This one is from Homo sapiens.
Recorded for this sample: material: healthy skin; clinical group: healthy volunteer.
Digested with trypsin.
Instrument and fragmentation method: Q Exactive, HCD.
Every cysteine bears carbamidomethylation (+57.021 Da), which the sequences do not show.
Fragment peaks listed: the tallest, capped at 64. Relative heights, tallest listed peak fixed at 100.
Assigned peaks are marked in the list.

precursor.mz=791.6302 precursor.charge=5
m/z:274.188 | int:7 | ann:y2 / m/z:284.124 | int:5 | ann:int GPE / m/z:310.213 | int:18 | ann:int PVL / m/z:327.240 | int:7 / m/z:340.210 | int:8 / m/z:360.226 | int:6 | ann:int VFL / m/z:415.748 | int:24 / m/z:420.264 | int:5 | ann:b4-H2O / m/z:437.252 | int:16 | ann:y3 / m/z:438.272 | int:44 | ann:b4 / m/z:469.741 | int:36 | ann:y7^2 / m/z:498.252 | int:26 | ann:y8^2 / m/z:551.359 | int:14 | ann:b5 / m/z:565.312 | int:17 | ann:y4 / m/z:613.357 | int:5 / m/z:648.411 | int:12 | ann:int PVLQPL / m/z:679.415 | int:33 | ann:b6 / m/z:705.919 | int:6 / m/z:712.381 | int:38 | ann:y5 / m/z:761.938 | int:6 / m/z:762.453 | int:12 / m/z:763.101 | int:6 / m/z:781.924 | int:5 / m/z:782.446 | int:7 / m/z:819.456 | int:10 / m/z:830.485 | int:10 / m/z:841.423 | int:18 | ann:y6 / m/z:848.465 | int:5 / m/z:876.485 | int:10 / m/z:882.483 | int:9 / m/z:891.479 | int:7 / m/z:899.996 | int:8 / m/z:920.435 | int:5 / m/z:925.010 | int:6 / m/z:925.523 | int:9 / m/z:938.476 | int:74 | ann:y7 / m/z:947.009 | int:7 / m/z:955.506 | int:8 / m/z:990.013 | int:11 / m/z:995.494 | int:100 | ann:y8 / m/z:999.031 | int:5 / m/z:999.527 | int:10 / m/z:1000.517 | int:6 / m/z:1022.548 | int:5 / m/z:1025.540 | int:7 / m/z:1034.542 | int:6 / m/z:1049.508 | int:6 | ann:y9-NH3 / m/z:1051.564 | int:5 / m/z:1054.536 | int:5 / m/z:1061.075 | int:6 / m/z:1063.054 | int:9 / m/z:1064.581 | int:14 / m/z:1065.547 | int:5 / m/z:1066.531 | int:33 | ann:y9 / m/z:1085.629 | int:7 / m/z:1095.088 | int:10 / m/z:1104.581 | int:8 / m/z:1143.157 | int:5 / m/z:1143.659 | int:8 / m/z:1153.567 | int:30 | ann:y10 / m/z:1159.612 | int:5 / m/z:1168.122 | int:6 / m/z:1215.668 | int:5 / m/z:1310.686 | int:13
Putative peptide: LQPVLQPLPSPGVGGKRDVVFLIDGSQSAGPEFQYVR isolated at M+3
Confidence: very likely
Modifications: none | Formula: C180H284N48O52 | Calculated mass: 3950.1054 Da | Backbone bonds with an ion: 12 of 36 | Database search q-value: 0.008 | Source protein: Collagen alpha-3(VI) chain (COL6A3, P12111) | Protein's organism: Homo sapiens